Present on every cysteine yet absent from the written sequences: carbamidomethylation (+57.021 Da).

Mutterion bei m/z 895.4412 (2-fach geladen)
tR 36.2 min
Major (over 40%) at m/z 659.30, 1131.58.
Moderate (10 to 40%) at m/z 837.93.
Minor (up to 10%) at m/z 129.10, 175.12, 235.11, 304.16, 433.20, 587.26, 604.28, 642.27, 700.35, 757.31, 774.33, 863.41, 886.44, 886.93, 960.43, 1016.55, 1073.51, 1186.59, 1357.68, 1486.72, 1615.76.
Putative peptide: DFQGRILSVDPEEER [99%]
Elemental formula: C76H120N22O28 | Share of listed intensity explained: 99% | Order not fixed by the main ion series: F2-R5, S8-V9, P11-E12
Peak assignments: 659.30 (y5), 1131.58 (b10), 837.93 (y14 2+), 886.93 (precursor-NH3 2+), 304.16 (y2), 175.12 (y1), 1016.55 (b9), 433.20 (y3), 886.44 (precursor-H2O 2+), 960.43 (y8), 1486.72 (b13), 642.27 (y5-NH3), 1186.59 (y10), 1073.51 (y9), 1357.68 (b12), 774.33 (y6), 604.28 (b5), 1615.76 (b14), 235.11 (a2), 700.35 (b6-NH3), 587.26 (b5-NH3), 757.31 (y6-NH3)

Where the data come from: Sample conditions: run type: standard. Peptide fragmentation: HCD. The peptides are synthetic standards.